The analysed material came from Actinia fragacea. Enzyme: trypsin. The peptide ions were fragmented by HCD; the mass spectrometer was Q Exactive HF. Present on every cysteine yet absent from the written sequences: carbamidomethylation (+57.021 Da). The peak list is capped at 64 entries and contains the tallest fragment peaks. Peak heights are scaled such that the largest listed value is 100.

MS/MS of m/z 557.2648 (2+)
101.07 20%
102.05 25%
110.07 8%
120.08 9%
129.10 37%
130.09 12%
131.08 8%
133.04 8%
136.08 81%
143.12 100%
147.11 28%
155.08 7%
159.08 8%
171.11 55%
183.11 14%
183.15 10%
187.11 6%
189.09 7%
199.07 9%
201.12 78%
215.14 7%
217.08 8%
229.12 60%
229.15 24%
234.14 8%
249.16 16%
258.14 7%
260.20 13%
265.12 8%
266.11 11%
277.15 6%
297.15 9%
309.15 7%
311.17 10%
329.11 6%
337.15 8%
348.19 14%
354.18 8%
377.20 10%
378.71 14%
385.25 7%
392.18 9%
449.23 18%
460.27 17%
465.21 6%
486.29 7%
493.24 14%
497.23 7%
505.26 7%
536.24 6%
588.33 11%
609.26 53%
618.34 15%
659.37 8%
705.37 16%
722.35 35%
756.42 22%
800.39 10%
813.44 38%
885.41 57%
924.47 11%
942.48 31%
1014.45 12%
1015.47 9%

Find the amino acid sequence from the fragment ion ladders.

Charge 2+ and m/z 557.2648 put the neutral mass of the precursor at 1112.515 Da.

y series (read from the C-terminus; start 19.018, water plus a proton):
y1 147.11: +128.09 = K
y2 234.14: +87.03 = S
y3 348.19: +114.05 = N
y4 449.23: +101.04 = T
y5 609.26: +160.03 = C(+57.02)
y6 722.35: +113.09 = L/I
y7 885.41: +163.06 = Y
y8 1014.45: +129.04 = E
Step from the final y ion to the whole peptide (MH+): 99.07 = V

b series | from N-terminus | start H+ (1.007):
b2 229.12: +228.11 = a gap that could be D + L/I, or E + V, or M + P
b3 392.18: +163.06 = Y
b4 505.26: +113.08 = L/I

Match = VEYLCTNSK, mass (calc.) = 1112.517 Da. The ladders do not distinguish L from I.

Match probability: 99%
Peak annotations: 136.08 is immonium Y; 201.12 is a2+; 229.12 is b2+; 885.41 is y7+; 609.26 is y5+; 129.10 is y1-H2O+; 722.35 is y6+; 147.11 is y1+; 102.05 is immonium E; 449.23 is y4+; 348.19 is y3+; 130.09 is y1-NH3+; 1014.45 is y8+; 392.18 is b3+; 133.04 is immonium C(cam); 234.14 is y2+; 505.26 is b4+